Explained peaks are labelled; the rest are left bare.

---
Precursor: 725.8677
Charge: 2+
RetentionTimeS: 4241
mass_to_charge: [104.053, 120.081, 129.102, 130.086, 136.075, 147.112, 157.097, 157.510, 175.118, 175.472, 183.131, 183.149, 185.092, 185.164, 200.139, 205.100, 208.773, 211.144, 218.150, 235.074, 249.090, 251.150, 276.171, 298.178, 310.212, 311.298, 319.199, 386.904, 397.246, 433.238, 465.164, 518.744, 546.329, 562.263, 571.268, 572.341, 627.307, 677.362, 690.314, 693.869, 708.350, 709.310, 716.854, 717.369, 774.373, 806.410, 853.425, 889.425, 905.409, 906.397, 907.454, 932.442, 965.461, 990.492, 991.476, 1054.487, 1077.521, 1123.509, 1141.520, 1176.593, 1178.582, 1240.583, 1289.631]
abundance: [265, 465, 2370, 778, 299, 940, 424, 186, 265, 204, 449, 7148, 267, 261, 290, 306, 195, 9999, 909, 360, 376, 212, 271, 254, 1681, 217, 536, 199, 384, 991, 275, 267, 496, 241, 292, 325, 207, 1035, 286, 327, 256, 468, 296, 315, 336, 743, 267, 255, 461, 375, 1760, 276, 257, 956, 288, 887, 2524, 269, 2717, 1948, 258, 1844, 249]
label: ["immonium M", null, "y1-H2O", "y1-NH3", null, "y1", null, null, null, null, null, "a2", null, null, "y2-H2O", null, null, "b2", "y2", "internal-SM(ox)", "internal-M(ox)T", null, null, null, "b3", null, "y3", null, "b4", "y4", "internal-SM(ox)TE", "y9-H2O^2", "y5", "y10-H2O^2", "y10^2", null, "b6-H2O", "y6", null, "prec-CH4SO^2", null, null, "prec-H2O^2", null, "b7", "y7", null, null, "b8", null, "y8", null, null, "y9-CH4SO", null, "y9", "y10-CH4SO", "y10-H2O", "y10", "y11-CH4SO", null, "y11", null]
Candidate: PLVSM(ox)TEMLNTAK, 0.99
Precursor mass error: +0.1 ppm | Intensity explained: 84% | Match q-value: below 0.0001 | Protein: Fructose-bisphosphate aldolase (BATR1942_16520, A0ABN3ZGP5) | Location: 2-14 | Order taken from the database: P1-L2

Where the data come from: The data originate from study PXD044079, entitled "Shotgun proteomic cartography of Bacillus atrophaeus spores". The sample material stems from Bacillus atrophaeus ATCC 9372. Conditions of this sample: strain: ATCC 9372; material: spores; extract: SDS-PAGE single band, trypsin digest. The proteins were cleaved with trypsin. Acquisition instrument: Q Exactive HF.